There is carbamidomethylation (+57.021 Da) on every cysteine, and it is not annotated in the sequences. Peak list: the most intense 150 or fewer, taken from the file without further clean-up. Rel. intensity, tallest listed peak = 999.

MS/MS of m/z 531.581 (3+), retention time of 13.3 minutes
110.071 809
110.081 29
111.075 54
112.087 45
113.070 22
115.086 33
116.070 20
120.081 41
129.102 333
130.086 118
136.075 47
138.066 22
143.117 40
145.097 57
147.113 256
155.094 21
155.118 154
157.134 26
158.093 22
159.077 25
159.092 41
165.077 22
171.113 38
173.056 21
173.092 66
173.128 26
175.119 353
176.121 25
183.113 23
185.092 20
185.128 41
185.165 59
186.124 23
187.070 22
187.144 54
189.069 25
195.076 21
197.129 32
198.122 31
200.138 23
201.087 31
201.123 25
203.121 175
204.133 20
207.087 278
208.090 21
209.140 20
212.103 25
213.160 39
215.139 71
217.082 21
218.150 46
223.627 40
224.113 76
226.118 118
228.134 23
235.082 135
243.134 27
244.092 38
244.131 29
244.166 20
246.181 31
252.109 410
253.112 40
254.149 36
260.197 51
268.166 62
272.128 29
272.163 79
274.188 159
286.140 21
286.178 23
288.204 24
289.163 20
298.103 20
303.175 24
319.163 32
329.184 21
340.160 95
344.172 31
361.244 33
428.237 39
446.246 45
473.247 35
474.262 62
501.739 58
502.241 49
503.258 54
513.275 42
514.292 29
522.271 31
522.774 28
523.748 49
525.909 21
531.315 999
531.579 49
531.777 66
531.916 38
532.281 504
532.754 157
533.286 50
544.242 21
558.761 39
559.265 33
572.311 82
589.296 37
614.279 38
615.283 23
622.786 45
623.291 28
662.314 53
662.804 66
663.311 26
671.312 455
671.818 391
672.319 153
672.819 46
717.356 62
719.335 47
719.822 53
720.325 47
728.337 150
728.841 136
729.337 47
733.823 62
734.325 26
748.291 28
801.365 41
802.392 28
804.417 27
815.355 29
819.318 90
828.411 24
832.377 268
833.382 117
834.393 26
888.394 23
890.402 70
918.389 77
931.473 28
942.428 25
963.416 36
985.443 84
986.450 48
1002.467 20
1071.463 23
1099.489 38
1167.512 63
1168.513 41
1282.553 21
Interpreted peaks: y1 = 175.119, y3 = 446.246, y3^2 = 223.627, y8 = 1002.467, y8^2 = 501.739, y9^2 = 558.761, y10^2 = 622.786, y11^2 = 671.312, y12^2 = 728.337, b2 = 252.109, y1-NH3 = 158.093, y3-H2O = 428.237, y4-NH3 = 544.242, y6-NH3 = 801.365, y7-NH3 = 888.394, y8-NH3 = 985.443, y9-NH3 = 1099.489, y10-NH3^2 = 614.279, y11-H2O^2 = 662.314, y11-NH3^2 = 662.804, y12-H2O^2 = 719.335, y12-NH3^2 = 719.822, b2-NH3 = 235.082, a2 = 224.113, prec-NH3^3 = 525.909, prec^3 = 531.579, int(AD-CO) = 159.077, int(PS) = 185.092, int(AD) = 187.070, int(PQ-CO) = 198.122, int(NP) = 212.103, int(PQ) = 226.118, int(NPQ) = 340.160, H immonium = 110.071, R-NH3 immonium = 112.087, W immonium = 159.092, H immonium iso1 = 111.075, y1 iso1 = 176.121, b2 iso1 = 253.112, y8^2 iso1 = 502.241, prec^3 iso1 = 531.916, y9^2 iso1 = 559.265, y10^2 iso1 = 623.291, y11-NH3^2 iso1 = 663.311, y11^2 iso1 = 671.818, y11^2 iso2 = 672.319, y11^2 iso3 = 672.819, y12-NH3^2 iso1 = 720.325, y12^2 iso1 = 728.841, y12^2 iso2 = 729.337, y8-NH3 iso1 = 986.450
Best match: HNPQNPSWADRDR (high)
Modified residues: none; Calculated monoisotopic mass: 1591.7240 Da; Share of listed intensity explained: 42%; Cleavages seen: 7 of 12; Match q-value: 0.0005; Order taken from the database: P6-D10, R11-D12

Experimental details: The study tests how 312 therapeutic compounds affect the metaproteomes of six ex vivo cultured human gut microbiota, looking at functional redundancy and antimicrobial resistance proteins. This deposit holds two label-free runs from the drug-screen plates. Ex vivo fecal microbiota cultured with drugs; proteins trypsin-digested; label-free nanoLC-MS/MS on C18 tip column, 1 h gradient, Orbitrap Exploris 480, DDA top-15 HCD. Experimental condition: organism: human gut metagenome; material: feces (ex vivo cultured gut microbiota). Proteins were digested with trypsin. Instrument: Orbitrap Exploris 480, HCD.